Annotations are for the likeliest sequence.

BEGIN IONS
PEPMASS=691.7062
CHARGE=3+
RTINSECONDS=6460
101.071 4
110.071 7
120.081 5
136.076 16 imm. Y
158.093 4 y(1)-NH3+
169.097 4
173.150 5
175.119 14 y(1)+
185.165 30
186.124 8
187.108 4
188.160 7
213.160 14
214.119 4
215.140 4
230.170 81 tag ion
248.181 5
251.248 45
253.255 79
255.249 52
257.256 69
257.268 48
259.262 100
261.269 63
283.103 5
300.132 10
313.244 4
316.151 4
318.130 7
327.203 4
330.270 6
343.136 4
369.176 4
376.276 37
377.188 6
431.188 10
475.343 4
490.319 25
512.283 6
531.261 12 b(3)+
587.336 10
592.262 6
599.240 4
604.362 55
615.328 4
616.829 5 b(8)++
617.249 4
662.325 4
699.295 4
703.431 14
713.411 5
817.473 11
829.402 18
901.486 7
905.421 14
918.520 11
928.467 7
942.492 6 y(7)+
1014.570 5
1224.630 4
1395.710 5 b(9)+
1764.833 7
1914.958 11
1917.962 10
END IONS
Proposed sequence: [TMT6plex]-GEDGGK[TMT6plex]ETYLNYIR, 0.90
Modified residues: a TMT 6/10/11-plex tag on the N-terminus and a TMT 6/10/11-plex tag on K6
Calculated monoisotopic mass: 2072.0944 Da
Explained intensity: 14%
Backbone bonds with an ion: 5 of 13
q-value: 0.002

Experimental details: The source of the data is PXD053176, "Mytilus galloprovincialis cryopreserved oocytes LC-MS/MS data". Derived from Mytilus galloprovincialis. The sample: material: oocytes; multiplexed conditions: seawater control, DMSO 1.5 M, ethylene glycol 1.5 M, each cryoprotectant with flash freezing or monitored slow freezing; fraction: 4. For digestion, trypsin was used. The data come from LTQ Orbitrap Elite.